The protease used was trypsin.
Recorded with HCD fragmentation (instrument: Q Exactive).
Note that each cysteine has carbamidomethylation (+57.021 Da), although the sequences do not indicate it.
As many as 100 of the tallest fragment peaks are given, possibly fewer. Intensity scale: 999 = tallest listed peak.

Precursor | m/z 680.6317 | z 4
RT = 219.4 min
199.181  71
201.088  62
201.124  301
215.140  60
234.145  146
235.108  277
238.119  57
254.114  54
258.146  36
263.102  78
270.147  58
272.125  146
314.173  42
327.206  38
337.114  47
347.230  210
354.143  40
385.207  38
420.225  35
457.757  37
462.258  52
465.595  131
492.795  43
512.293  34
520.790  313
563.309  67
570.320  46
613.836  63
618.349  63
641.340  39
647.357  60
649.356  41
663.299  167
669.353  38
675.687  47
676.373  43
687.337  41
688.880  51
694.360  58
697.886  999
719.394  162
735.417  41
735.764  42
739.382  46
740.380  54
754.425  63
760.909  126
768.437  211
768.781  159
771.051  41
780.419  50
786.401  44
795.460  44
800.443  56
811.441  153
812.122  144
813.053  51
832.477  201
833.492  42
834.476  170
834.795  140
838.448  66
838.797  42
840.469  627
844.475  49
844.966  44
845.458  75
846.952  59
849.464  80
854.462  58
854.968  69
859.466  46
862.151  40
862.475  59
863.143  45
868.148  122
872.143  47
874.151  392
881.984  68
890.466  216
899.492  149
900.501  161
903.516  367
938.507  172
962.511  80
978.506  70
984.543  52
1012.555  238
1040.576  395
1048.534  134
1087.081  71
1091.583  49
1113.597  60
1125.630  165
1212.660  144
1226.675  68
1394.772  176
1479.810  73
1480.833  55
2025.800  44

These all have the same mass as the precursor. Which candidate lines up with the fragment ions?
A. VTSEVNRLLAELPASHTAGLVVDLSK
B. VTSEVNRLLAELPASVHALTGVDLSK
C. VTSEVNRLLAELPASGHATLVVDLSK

Answer: B

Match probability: 99%
Peaks accounted for: AE internal at 201.09, b2 at 201.12, LT internal at 215.14, y2 at 234.15, ASV internal at 258.15, b3-H2O at 270.15, GVD internal at 272.13, LAE internal at 314.17, y3 at 347.23, GVDL internal at 385.21, y4 at 462.26, y14^3 at 465.60, y10^2 at 520.79, y11^2 at 570.32, y12^2 at 613.84, y6 at 618.35, y13^2 at 649.36, precursor-NH3^4 at 676.37, y14-H2O^2 at 688.88, y14^2 at 697.89, y7 at 719.39, y21^3 at 735.42, y15^2 at 754.43, y22^3 at 768.44, b7 at 786.40, y23^3 at 811.44, y8 at 832.48, b16^2 at 840.47, y17-H2O^2 at 845.46, y17^2 at 854.46, y17^2 13C at 854.97, y25^3 at 874.15, b8 at 899.49, b17-NH3^2 at 900.50, y9 at 903.52, y10 at 1040.58, b11 at 1212.66, y12 at 1226.68, y14 at 1394.77